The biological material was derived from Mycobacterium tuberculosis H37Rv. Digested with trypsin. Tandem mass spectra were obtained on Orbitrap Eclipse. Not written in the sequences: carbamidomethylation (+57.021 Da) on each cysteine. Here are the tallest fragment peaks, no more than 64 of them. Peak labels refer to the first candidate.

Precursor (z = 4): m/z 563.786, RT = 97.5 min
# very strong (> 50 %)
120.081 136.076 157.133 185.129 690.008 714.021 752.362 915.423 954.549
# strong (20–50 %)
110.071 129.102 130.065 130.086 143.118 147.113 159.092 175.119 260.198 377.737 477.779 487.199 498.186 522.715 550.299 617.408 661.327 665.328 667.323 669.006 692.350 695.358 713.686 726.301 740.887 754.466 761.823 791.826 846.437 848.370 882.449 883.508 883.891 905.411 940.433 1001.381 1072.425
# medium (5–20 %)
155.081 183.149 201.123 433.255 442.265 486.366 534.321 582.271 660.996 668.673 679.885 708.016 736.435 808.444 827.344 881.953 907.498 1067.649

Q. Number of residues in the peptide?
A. 20 residues in total.

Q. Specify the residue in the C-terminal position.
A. It is lysine (K).

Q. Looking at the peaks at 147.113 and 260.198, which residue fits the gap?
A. The spacing of 113.085 matches leucine or isoleucine (L/I), whose residue mass is 113.084.

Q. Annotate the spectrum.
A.
* 147.113 = y1 +K
* 260.198 = y2 +L
* 486.366 = y4 +LI
* 617.408 = y5 +M
* 754.466 = y6 +H
* 377.737 = y6(2+)
* 883.508 = y7 +E
* 954.549 = y8 +A
* 477.779 = y8(2+)
* 534.321 = y9(2+) +L
* 846.437 = y14(2+)
* 881.953 = y15(2+) +A
* 660.996 = y17(3+) +AM[+15.9949]
* 690.008 = y18(3+) +S
* 713.686 = y19(3+) +A
* 185.129 = b2 +IA
* 883.891 = b16(2+)
* 940.433 = b17(2+) +L
* 129.102 = y1-H2O
* 130.086 = y1-NH3
* 433.255 = y7-H2O(2+)
* 157.133 = a2
* 110.071 = imm(H)
* 159.092 = imm(W)
* 661.327 = y17(3+)+i
* 714.021 = y19(3+)+i
* 882.449 = y15(2+)+i

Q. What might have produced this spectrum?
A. IASAM[+15.9949]AHDEGWLAEHMLILK (0.99)
Another precursor seems to contribute: EAEADLFYSDFVER (3+, m/z 564.26): y1 175.119, y4 550.299, y5 665.328, y6 752.362, y7 915.423